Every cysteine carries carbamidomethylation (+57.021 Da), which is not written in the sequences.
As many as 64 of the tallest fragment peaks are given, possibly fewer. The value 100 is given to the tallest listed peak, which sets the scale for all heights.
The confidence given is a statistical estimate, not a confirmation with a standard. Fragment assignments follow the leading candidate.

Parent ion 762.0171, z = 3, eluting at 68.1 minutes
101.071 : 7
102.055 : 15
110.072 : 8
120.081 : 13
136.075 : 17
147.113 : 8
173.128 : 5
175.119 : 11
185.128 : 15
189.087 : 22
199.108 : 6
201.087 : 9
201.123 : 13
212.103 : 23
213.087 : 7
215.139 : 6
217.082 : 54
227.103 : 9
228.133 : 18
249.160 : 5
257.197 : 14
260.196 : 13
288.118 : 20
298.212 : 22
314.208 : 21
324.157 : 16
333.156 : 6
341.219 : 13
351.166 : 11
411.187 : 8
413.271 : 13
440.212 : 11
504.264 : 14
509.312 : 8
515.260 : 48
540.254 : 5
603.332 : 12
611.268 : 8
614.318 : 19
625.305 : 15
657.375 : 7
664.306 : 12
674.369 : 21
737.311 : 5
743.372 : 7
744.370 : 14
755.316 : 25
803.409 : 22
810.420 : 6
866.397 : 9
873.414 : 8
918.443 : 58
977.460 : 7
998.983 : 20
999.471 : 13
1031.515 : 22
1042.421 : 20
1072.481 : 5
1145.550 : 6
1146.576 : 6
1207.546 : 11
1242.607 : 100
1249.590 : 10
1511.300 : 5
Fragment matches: 147.11 -> y1 +K, 260.20 -> y2 +L, 504.26 -> y4 +DE, 603.33 -> y5 +V, 674.37 -> y6 +A, 803.41 -> y7 +E, 918.44 -> y8 +D, 1031.52 -> y9 +L, 1145.55 -> y10 +N, 1242.61 -> y11 +P, 998.98 -> y18++, 217.08 -> b2 +SE, 288.12 -> b3 +A, 611.27 -> b6 +PPE, 1042.42 -> b10, 189.09 -> a2, 199.11 -> internal PE-CO, 201.09 -> internal EA, 212.10 -> internal PN, 227.10 -> internal PE, 228.13 -> internal NL, 324.16 -> internal PPE, 411.19 -> internal PPES, 440.21 -> internal PNLD, 101.07 -> imm Q, 102.06 -> imm E
Peptide: SEAPPESQSEPNLDEAVDELK
Certainty: 99%
Other possibilities: none
Modified residues: none
Molecular formula: C95H150N24O41
Error: -4.2 ppm
Explained intensity: 55%
From protein: Axoneme-associated protein mst101(2) (mst101(2), A1Z9G6)
Residues: 164-184
Neutral mass: 2283.029 Da
Residues whose order the peaks leave open: S1-E2, P4-E6, S7-E10, D18-E19

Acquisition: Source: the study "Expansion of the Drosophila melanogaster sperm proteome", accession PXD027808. The sample was obtained from Drosophila melanogaster. Sample details: strain: w1118; material: sperm from seminal vesicles; time: 7 days old; medium: cornmeal medium. Proteolytic enzyme: trypsin. Mass spectrometer: Q Exactive.